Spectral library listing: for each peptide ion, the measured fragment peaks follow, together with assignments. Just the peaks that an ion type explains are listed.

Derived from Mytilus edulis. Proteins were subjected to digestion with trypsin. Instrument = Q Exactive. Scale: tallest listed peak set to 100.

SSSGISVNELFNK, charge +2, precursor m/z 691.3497
120.080 | 81 <imm F>
129.102 | 82 <y1-H2O>
130.085 | 18 <y1-NH3>
147.076 | 16 <a2>
147.112 | 38 <y1>
157.060 | 22 <b2-H2O>
175.071 | 22 <b2>
240.133 | 9 <int SGI-H2O>
244.092 | 81 <b3-H2O>
258.143 | 8 <int SGI>
261.155 | 34 <y2>
301.112 | 34 <b4-H2O>
319.123 | 19 <b4>
408.222 | 40 <y3>
430.190 | 22 <int SVNE>
764.391 | 42 <y6>
863.460 | 21 <y7>
950.494 | 100 <y8>
1120.593 | 18 <y10>
Conf.: 99%

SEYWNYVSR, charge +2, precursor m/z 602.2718
84.044 | 14 <imm E-H2O>
102.055 | 7 <imm E>
136.075 | 100 <imm Y>
158.091 | 6 <y1-NH3>
159.091 | 31 <imm W>
175.118 | 26 <y1>
189.086 | 38 <a2>
217.081 | 38 <b2>
245.123 | 6 <y2-NH3>
250.117 | 5 <int NY-CO>
262.150 | 11 <y2>
278.111 | 7 <int NY>
322.153 | 13 <int YW-CO>
350.148 | 8 <int YW>
361.217 | 12 <y3>
380.143 | 6 <b3>
464.190 | 8 <int YWN>
524.281 | 21 <y4>
621.298 | 6 <y5-NH3>
638.323 | 60 <y5>
807.368 | 6 <y6-NH3>
824.401 | 59 <y6>
987.465 | 40 <y7>
Conf.: 99%

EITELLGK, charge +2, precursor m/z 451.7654
74.060 | 26 <imm T>
84.045 | 26 <imm E-H2O>
84.081 | 23 <imm K-NH3>
86.097 | 100 <imm L/I>
102.055 | 15 <a1>
129.102 | 38 <y1-H2O>
130.086 | 20 <y1-NH3>
147.113 | 37 <y1>
186.124 | 8 <y2-H2O>
204.134 | 52 <y2>
215.138 | 50 <a2>
225.122 | 6 <b2-H2O>
317.218 | 32 <y3>
326.170 | 16 <b3-H2O>
344.181 | 19 <b3>
430.302 | 29 <y4>
455.216 | 7 <b4-H2O>
541.333 | 8 <y5-H2O>
559.343 | 38 <y5>
660.391 | 32 <y6>
Conf.: 99%

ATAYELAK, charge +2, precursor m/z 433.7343
74.061 | 46 <imm T>
84.045 | 44 <imm E-H2O>
84.081 | 67 <imm K-NH3>
86.097 | 100 <imm L/I>
102.055 | 32 <imm E>
129.102 | 70 <y1-H2O>
130.086 | 35 <y1-NH3>
136.076 | 68 <imm Y>
145.097 | 92 <a2>
147.113 | 56 <y1>
155.081 | 48 <b2-H2O>
173.092 | 42 <b2>
200.139 | 5 <y2-H2O>
201.123 | 5 <y2-NH3>
218.150 | 37 <y2>
226.118 | 17 <b3-H2O>
331.234 | 27 <y3>
364.149 | 29 <int AYE>
406.196 | 13 <int YEL>
442.264 | 8 <y4-H2O>
460.276 | 28 <y4>
477.232 | 11 <int AYEL>
623.339 | 39 <y5>
694.374 | 44 <y6>
795.422 | 4 <y7>
Conf.: 99%

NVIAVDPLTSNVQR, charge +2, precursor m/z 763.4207
157.133 | 4 <int IA-CO>
175.118 | 18 <y1>
183.148 | 10 <int PL-CO>
185.128 | 12 <int IA>
186.123 | 48 <a2>
211.143 | 9 <int PL>
213.086 | 4 <int DP>
214.118 | 43 <b2>
327.202 | 24 <b3>
398.240 | 12 <b4>
603.318 | 5 <y5>
704.365 | 8 <y6>
897.468 | 4 <y8-NH3>
914.503 | 100 <y8>
1029.531 | 32 <y9>
1128.599 | 21 <y10>
1199.640 | 29 <y11>
1312.719 | 13 <y12>
Conf.: 99%

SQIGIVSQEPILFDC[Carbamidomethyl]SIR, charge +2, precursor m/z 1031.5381
175.119 | 12 <y1>
216.098 | 31 <b2>
284.195 | 6 <int IGI>
368.191 | 12 <b4-H2O>
386.204 | 8 <b4>
499.286 | 13 <b5>
535.268 | 23 <y4>
1120.582 | 100 <y9>
1249.629 | 28 <y10>
1377.661 | 12 <y11>
1464.703 | 72 <y12>
1563.777 | 79 <y13>
1733.883 | 12 <y15>
Conf.: 99%